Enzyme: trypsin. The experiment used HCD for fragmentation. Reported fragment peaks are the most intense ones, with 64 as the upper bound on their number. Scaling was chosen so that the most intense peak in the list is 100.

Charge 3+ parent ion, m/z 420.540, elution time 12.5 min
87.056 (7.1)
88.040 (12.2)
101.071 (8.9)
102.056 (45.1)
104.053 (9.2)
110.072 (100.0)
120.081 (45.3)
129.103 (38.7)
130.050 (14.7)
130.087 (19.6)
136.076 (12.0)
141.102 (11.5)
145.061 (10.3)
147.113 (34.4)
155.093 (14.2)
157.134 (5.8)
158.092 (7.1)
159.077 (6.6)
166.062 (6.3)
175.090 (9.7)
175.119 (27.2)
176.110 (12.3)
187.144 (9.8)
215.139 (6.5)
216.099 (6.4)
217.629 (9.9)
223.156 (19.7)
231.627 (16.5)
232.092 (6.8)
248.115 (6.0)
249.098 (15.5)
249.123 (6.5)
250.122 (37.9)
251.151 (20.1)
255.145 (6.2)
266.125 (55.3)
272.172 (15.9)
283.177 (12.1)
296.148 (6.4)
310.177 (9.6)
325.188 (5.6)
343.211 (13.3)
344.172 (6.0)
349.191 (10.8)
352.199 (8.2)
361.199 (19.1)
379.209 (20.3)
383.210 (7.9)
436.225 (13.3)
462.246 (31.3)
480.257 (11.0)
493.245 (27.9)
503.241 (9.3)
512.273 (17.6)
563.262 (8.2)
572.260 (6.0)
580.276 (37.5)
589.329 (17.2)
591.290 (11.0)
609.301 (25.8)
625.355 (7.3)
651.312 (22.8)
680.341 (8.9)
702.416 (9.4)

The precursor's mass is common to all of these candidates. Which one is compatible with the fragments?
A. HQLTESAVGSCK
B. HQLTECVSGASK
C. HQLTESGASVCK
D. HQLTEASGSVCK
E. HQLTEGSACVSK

Answer: D
Match counts for b and y ions: 8 for A, 6 for B, 9 for C, 12 for D and 7 for E.

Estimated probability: 0.99
Fragment ions: 147.113 = y1 +K; 250.122 = y2 +C; 349.191 = y3 +V; 436.225 = y4 +S; 493.245 = y5 +G; 580.276 = y6 +S; 651.312 = y7 +A; 266.125 = b2 +HQ; 379.209 = b3 +L; 480.257 = b4 +T; 609.301 = b5 +E; 680.341 = b6 +A; 129.103 = y1-H2O; 130.087 = y1-NH3; 248.115 = b2-H2O; 249.098 = b2-NH3; 361.199 = b3-H2O; 462.246 = b4-H2O; 231.627 = b4-H2O(2+); 591.290 = b5-H2O; 296.148 = b5-H2O(2+); 145.061 = int(SG); 159.077 = int(AS); 187.144 = int(LT-CO); 215.139 = int(LT); 216.099 = int(ASG); 232.092 = int(SGS); 101.071 = immonium Q; 102.056 = immonium E; 110.072 = immonium H